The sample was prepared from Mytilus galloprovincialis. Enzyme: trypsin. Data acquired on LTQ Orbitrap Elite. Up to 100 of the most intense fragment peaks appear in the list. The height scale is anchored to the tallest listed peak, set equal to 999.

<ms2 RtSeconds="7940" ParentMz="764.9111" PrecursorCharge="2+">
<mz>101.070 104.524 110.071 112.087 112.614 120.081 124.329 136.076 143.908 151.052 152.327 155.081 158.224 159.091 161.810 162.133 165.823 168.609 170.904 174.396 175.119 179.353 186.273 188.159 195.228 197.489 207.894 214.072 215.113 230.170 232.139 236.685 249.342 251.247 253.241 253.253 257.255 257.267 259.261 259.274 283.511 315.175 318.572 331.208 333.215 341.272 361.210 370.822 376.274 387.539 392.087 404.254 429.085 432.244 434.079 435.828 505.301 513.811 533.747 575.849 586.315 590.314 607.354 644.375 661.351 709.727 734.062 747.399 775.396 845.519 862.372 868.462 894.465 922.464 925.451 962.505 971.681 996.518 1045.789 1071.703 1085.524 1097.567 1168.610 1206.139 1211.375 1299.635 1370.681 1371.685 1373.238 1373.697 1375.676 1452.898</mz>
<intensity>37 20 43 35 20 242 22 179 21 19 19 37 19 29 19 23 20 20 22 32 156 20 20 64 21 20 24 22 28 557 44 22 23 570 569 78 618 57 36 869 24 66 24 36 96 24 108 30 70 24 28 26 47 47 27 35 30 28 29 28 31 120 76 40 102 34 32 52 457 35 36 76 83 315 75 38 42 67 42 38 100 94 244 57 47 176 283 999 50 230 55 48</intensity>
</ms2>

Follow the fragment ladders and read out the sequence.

A precursor at m/z 764.9111 with charge 2+ means a neutral mass of 1527.808 Da.

The y-ion series, read from the C-terminus, with a start of 19.018 (water plus a proton):
y1 175.119: +156.101 = R
y2 232.139: +57.020 = G
y3 331.208: +99.069 = V
y5 607.354: +276.146 = a gap (could be L/I + Y, in either order)
y7 868.462: +261.108 = a gap (could be F + N, in either order)
y(n) 996.518: +128.056 = a gap (could be Q, or A + G, in either order)
y(n) 1097.567: +101.049 = T
y(n) 1168.610: +71.043 = A
The last y ion falls 360.20 short of MH+, which corresponds to M with the terminal +229.16

Starting from a proton (1.007), the b series reads from the N-terminus:
b1 361.210: +360.203 = M with the terminal +229.16
b2 432.244: +71.034 = A
b4 590.314: +158.070 = a gap (could be A + S, or G + T, in either order)
b5 661.351: +71.037 = A
b6 775.396: +114.045 = N
b7 922.464: +147.068 = F
b8 1085.524: +163.060 = Y

Between the cleavages of b 590.314 and y 996.518, by the precursor mass: 57.01 = G
Between the cleavages of b 1085.524 and y 331.208, by the precursor mass: 113.09 = L/I

For the matched peptide, (tmt)-MATGANFYIVGR, the calculated mass is 1527.807 Da. Caveat: nothing in these steps tells L from I.

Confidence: 99%
Matched peaks:
mz,ion
112.087,immonium R-NH3
120.081,immonium F
136.076,immonium Y
175.119,y1
215.113,y2-NH3
230.170,tag ion
232.139,y2
331.208,y3
333.215,a1
361.210,b1
404.254,a2
432.244,b2
505.301,a3
590.314,b4
607.354,y5
661.351,b5
747.399,a6
775.396,b6
868.462,y7
894.465,a7
922.464,b7
996.518,y9
1085.524,b8
1097.567,y10
1168.610,y11